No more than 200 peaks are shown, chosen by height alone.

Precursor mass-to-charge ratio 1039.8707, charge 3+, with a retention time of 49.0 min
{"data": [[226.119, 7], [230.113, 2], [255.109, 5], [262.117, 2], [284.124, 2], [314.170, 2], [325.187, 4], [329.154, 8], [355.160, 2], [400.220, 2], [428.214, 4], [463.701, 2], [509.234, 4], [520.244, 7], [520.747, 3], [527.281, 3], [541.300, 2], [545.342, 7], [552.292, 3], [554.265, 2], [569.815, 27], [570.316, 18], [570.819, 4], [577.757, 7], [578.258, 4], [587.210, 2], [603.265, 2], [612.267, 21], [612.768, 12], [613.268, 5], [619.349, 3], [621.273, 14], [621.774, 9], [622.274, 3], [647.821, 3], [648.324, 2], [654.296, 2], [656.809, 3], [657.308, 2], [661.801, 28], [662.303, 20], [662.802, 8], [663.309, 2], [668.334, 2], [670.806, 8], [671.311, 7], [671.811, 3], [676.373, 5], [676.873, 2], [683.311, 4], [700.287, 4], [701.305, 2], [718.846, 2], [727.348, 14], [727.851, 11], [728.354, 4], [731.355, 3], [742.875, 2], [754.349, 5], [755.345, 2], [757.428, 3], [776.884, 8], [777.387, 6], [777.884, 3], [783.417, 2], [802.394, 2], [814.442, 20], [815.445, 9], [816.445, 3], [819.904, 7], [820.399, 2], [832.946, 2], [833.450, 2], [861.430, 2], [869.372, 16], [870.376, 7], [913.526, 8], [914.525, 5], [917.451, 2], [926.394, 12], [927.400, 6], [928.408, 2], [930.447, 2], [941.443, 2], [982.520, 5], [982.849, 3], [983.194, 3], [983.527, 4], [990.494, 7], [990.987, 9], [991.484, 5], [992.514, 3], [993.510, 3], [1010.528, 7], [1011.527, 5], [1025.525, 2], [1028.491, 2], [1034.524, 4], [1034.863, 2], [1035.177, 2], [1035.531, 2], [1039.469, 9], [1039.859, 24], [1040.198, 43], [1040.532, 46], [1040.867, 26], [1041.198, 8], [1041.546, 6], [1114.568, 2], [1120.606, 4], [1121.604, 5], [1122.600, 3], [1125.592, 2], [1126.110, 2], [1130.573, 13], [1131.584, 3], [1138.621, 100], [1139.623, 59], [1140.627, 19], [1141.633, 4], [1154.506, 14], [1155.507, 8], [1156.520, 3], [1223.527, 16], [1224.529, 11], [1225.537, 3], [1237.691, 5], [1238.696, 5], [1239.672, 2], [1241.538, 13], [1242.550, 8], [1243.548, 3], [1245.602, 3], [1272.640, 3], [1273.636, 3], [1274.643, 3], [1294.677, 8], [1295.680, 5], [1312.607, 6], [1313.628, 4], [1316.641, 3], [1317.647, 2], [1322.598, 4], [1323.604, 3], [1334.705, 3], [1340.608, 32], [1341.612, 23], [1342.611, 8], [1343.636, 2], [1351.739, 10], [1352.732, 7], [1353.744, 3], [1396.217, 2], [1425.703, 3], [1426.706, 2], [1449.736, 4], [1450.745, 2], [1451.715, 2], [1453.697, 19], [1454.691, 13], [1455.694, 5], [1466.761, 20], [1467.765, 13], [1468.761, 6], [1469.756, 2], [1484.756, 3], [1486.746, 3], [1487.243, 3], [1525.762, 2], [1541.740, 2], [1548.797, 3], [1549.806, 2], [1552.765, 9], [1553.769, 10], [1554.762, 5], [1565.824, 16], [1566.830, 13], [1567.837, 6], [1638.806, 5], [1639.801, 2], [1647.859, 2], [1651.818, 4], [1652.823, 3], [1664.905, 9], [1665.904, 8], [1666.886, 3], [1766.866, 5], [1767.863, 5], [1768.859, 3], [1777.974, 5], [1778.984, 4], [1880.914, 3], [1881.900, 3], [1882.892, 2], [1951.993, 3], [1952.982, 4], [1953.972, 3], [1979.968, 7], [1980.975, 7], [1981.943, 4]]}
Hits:
1) D[Carbamidomethyl]RPQEADGIDSVIVVDNVPQVGPDRLEK - very low, 30%
2) [Carbamidomethyl]-DRPQEADGIDSVIVVDNVPQVGPDRLEK - very low, 20%
3) DRPQE[Carbamidomethyl]ADGIDSVIVVDNVPQVGPDRLEK - very low, 5%
4) something unlisted - low, 45%
Precursor neutral mass: 3116.590 Da
Annotation, taking the likeliest candidate:
226.119 internal PQ
314.170 internal VVD
325.187 internal VPQ
329.154 b2
355.160 internal PQE
428.214 internal VVDN
463.701 b8++
520.244 b9++
520.747 b9++ M+1
545.342 y4
554.265 b4
569.815 y10++
570.316 y10++ M+1
570.819 y10++ M+2
577.757 b10++
578.258 b10++ M+1
612.267 b11-H2O++
612.768 b11-H2O++ M+1
613.268 b11-H2O++ M+2
619.349 y11++
621.273 b11++
621.774 b11++ M+1
622.274 b11++ M+2
661.801 b12-H2O++
662.303 b12-H2O++ M+1
662.802 b12-H2O++ M+2
663.309 b12-H2O++ M+3
670.806 b12++
671.311 b12++ M+1
671.811 b12++ M+2
676.373 y12++
676.873 y12++ M+1
683.311 b5
718.846 b13-NH3++
727.348 b13++
727.851 b13++ M+1
728.354 b13++ M+2
754.349 b6
757.428 y6
776.884 b14++
777.387 b14++ M+1
777.884 b14++ M+2
783.417 y14++
814.442 y7
815.445 y7 M+1
816.445 y7 M+2
832.946 y15++
833.450 y15++ M+1
869.372 b7
870.376 b7 M+1
926.394 b8
927.400 b8 M+1
928.408 b8 M+2
982.520 y27+++
982.849 y27+++ M+1
990.494 b18++
990.987 b18++ M+1
991.484 b18++ M+2
1039.859 parent+++
1040.198 parent+++ M+1
1040.532 parent+++ M+2
1040.867 parent+++ M+3
1120.606 y10-H2O
1121.604 y10-NH3
1122.600 y10-NH3 M+1
1138.621 y10
1139.623 y10 M+1
1140.627 y10 M+2
1141.633 y10 M+3
1154.506 b10
1155.507 b10 M+1
1156.520 b10 M+2
1223.527 b11-H2O
1224.529 b11-H2O M+1
1225.537 b11-H2O M+2
1237.691 y11
1238.696 y11 M+1
1241.538 b11
1242.550 b11 M+1
1243.548 b11 M+2
1312.607 a12
1322.598 b12-H2O
1323.604 b12-H2O M+1
1334.705 y12-NH3
1340.608 b12
1341.612 b12 M+1
1342.611 b12 M+2
1351.739 y12
1352.732 y12 M+1
1353.744 y12 M+2
1425.703 a13
1426.706 a13 M+1
1449.736 y13-NH3
1450.745 y13-NH3 M+1
1453.697 b13
1454.691 b13 M+1
1455.694 b13 M+2
1466.761 y13
1467.765 y13 M+1
1468.761 y13 M+2
1469.756 y13 M+3
1548.797 y14-NH3
1549.806 y14-NH3 M+1
1552.765 b14
1553.769 b14 M+1
1554.762 b14 M+2
1565.824 y14
1566.830 y14 M+1
1567.837 y14 M+2
1647.859 y15-NH3
1651.818 b15
1652.823 b15 M+1
1664.905 y15
1665.904 y15 M+1
1766.866 b16
1767.863 b16 M+1
1768.859 b16 M+2
1777.974 y16
1778.984 y16 M+1
1880.914 b17
1979.968 b18
1980.975 b18 M+1

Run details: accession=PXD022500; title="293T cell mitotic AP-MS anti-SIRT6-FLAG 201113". The specimen is from Homo sapiens. Digest: trypsin. The peptide ions were fragmented by HCD; the mass spectrometer was Q Exactive HF.